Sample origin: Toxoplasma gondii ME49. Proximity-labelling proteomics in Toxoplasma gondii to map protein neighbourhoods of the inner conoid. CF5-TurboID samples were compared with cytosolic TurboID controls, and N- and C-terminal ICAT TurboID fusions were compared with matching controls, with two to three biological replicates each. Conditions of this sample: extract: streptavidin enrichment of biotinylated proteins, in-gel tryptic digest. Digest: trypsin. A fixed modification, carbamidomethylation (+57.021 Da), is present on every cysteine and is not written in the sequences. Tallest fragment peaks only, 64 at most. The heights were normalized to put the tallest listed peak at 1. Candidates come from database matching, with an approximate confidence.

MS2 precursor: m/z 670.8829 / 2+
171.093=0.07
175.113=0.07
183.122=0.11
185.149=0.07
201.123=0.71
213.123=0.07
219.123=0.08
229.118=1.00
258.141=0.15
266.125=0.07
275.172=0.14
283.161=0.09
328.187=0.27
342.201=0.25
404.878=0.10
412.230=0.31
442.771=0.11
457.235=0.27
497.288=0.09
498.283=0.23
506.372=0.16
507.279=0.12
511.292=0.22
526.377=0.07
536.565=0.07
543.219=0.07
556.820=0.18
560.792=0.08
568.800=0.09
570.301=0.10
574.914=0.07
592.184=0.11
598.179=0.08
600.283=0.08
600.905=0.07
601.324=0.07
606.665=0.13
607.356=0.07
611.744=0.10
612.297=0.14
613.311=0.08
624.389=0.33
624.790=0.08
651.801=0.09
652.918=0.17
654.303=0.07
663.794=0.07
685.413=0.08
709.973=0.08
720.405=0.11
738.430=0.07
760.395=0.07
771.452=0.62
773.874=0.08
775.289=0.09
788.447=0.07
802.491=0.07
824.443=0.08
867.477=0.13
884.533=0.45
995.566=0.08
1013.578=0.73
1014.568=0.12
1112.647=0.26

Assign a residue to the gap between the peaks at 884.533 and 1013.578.
A residue mass of 129.043, that of glutamate (E), matches the observed gap of 129.045.

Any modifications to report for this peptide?
No, nothing to report.

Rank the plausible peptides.
DLVELFLVHQK (99%)

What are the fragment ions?
* 201.123 = a2
* 229.118 = b2
* 266.125 = internal-HQ
* 275.172 = y2
* 328.187 = b3
* 342.201 = internal-LVE
* 412.230 = y3
* 442.771 = y7++
* 497.288 = internal-FLVH
* 498.283 = y8-H2O++
* 607.356 = y5-NH3
* 624.389 = y5
* 771.452 = y6
* 884.533 = y7
* 995.566 = y8-H2O
* 1013.578 = y8
* 1112.647 = y9

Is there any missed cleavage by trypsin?
Zero.